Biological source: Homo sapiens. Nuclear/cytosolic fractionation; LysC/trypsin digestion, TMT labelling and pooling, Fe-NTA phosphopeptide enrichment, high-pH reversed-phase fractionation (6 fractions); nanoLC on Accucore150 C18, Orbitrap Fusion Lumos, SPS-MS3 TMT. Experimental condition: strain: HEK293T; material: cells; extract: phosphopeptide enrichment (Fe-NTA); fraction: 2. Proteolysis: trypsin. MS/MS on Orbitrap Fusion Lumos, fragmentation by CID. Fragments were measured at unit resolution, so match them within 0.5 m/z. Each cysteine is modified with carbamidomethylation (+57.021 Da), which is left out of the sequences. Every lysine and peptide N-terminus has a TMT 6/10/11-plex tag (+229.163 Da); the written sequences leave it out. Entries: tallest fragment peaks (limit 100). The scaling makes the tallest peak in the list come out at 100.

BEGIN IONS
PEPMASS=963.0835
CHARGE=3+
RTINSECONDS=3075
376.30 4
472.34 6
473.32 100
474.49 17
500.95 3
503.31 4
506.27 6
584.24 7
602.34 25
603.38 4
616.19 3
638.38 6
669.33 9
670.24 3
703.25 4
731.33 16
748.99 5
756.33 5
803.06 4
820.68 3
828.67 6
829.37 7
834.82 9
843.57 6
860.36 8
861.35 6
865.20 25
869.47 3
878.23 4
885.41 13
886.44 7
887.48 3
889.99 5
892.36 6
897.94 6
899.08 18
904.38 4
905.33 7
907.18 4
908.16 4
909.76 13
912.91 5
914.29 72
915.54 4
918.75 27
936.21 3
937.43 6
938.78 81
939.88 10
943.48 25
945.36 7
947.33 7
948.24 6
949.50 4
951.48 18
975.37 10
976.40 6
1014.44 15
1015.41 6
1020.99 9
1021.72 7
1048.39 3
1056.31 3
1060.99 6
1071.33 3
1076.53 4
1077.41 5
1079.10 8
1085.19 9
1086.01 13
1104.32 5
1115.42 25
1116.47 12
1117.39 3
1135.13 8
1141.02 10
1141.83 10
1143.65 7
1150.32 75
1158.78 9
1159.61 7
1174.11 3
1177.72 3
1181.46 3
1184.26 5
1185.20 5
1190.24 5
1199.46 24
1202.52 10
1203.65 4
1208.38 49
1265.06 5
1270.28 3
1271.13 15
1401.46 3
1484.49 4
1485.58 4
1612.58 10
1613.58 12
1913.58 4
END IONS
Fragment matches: 376.30 -> y1 +K; 473.32 -> y2 +P; 602.34 -> y3 +E; 731.33 -> y4 +E; 860.36 -> y5 +E; 975.37 -> y6 +D; 638.38 -> y9 2+ +GNE; 937.43 -> y14 2+; 506.27 -> b2 +IY; 669.33 -> b3 +Y; 756.33 -> b4 +S; 885.41 -> b5 +E; 1014.44 -> b6 +E; 1115.42 -> b7 +T; 1202.52 -> b8 +S; 1484.49 -> b10 +S(+79.97)D; 1612.58 -> b11 +Q; 892.36 -> b13 2+ +GN; 1208.38 -> b18 2+; 584.24 -> y3-H2O; 1060.99 -> y17-H3PO4 2+; 1158.78 -> b18-H3PO4 2+; 1199.46 -> b18-H2O 2+ or b18-NH3 2+; 474.49 -> y2 iso1; 603.38 -> y3 iso1; 670.24 -> b3 iso1; 886.44 -> b5 iso1; 976.40 -> y6 iso1; 1015.41 -> b6 iso1; 1116.47 -> b7 iso1; 1203.65 -> b8 iso1; 1485.58 -> b10 iso1; 1613.58 -> b11 iso1
Sequence: IYYSEETSS(+79.97)DQGNEDEEEPK
Match probability: 65%
Competing matches: IYYSEETS(+79.97)SDQGNEDEEEPK (confidence 30%)
From protein: 1-phosphatidylinositol 4,5-bisphosphate phosphodiesterase gamma-1 (PLCG1, P19174) | Location: 517-536 | Measured neutral mass: 2886.229 Da